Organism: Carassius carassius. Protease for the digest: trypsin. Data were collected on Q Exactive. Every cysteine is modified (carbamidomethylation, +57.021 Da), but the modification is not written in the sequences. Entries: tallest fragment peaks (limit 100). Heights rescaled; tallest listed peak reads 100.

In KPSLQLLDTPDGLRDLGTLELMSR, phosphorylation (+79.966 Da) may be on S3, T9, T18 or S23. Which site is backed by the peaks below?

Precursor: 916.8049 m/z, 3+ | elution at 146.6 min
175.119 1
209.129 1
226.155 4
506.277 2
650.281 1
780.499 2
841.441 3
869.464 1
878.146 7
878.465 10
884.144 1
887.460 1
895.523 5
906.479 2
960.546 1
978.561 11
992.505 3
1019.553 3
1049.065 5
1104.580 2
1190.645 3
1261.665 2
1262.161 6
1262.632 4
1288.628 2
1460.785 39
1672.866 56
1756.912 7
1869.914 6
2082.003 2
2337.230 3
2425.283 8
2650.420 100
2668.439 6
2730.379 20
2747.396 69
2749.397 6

T9 is the modified position, so the peptide reads KPSLQLLDT[Phospho]PDGLRDLGTLELMSR. T9 accounts for b7 at 780.499, b8 at 895.523 and y18 at 2082.003, which S3 cannot do. With the modification on T9 there is a fit to y9 at 1019.553, y13 at 1460.785 and y15 at 1672.866; with it on T18 there is not. What is seen for y9 at 1019.553, y13 at 1460.785 and y15 at 1672.866 fits T9 and does not fit S23.

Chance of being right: 99%
Assigned peaks:
  175.119 y1
  209.129 b2-NH3
  226.155 b2
  506.277 y4
  780.499 b7
  878.465 y16-H3PO4 2+
  884.144 parent-H3PO4 3+
  895.523 b8
  906.479 y8
  978.561 b9-H3PO4
  992.505 b18-NH3 2+
  1019.553 y9
  1049.065 y19-H3PO4 2+
  1190.645 b11-H3PO4
  1261.665 y23-H3PO4 2+
  1288.628 b11
  1460.785 y13
  1672.866 y15
  2082.003 y18
  2425.283 y22-H3PO4